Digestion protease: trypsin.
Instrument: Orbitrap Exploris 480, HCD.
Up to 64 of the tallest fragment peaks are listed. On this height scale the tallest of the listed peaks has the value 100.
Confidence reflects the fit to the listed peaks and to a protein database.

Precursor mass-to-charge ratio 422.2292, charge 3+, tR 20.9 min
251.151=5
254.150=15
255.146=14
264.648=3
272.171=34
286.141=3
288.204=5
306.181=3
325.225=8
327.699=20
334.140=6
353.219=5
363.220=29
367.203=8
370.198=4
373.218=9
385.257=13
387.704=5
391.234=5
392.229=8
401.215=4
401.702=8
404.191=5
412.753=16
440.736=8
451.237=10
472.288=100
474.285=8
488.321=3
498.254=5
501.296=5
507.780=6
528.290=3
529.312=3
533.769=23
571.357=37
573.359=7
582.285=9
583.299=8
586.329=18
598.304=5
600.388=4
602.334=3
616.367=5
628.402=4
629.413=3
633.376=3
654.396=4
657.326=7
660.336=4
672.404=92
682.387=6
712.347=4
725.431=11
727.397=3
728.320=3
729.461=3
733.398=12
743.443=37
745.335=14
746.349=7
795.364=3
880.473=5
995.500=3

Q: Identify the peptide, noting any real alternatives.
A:
1. VVADFFGKEPR, probability 99%

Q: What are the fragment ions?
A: 255.146 y2-NH3; 272.171 y2; 367.203 y6²⁺; 401.215 y3; 440.736 y7²⁺; 498.254 y8²⁺; 529.312 y4; 533.769 y9²⁺; 583.299 y10²⁺; 586.329 y5; 733.398 y6; 880.473 y7; 995.500 y8
Likely also present: VATVSLPR, charge 2, m/z 421.76; its peaks: 385.257 y3; 472.288 y4; 571.357 y5; 672.404 y6; 743.443 y7